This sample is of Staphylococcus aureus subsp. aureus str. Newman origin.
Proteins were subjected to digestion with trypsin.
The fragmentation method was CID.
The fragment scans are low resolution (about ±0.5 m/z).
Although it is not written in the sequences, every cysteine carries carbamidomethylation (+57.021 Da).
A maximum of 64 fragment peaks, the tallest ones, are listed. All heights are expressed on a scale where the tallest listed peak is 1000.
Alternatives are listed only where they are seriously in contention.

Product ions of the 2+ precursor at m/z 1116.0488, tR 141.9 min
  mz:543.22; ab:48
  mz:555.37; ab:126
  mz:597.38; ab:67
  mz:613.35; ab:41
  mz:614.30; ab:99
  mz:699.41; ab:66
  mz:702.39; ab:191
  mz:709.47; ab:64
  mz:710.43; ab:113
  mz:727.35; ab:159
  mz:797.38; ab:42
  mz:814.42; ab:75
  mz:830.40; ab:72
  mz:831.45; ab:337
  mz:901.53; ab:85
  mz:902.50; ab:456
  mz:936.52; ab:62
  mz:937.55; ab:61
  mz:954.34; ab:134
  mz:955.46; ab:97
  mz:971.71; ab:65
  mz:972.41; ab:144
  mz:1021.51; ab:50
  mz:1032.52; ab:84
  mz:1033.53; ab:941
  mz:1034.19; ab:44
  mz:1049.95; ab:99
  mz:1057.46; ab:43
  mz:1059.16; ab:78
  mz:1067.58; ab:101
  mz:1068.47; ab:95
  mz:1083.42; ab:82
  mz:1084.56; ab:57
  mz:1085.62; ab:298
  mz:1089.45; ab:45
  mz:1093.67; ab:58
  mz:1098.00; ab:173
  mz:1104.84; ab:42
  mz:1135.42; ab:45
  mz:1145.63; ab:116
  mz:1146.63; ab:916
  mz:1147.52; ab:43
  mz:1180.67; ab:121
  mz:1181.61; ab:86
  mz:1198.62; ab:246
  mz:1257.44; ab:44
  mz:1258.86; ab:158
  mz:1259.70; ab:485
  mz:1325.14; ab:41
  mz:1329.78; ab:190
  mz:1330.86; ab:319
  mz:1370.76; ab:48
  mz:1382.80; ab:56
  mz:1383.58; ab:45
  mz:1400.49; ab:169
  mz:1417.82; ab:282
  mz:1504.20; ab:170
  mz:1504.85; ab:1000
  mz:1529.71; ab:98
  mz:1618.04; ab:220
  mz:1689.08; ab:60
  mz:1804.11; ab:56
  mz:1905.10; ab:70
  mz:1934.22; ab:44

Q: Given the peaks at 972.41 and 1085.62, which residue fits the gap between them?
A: The match is leucine or isoleucine (L/I): gap 113.21, residue mass 113.08.

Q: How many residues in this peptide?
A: The peptide has 20 residues.

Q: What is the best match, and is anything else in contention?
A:
- NPDTDAISSAIIMAEFEQLR(+10.01) (confident)

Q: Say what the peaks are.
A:
543.22  b(5)
555.37  y(4)
597.38  b(6)-NH3
614.30  b(6)
699.41  a(7)
702.39  y(5)
710.43  b(7)-NH3
727.35  b(7)
797.38  b(8)-NH3
831.45  y(6)
901.53  b(9)
902.50  y(7)
972.41  b(10)
1033.53  y(8)
1057.46  a(11)
1059.16  y(19)^2
1067.58  b(11)-H2O
1085.62  b(11)
1146.63  y(9)
1147.52  y(9)+i
1180.67  b(12)-H2O
1198.62  b(12)
1259.70  y(10)
1329.78  b(13)
1330.86  y(11)
1382.80  b(14)-H2O
1417.82  y(12)
1504.85  y(13)
1529.71  b(15)
1618.04  y(14)
1689.08  y(15)
1905.10  y(17)

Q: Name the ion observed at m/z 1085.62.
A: The ion b(11) gives the peak at m/z 1085.62; it corresponds to the first 11 residues (NPDTDAISSAI), charge 1+.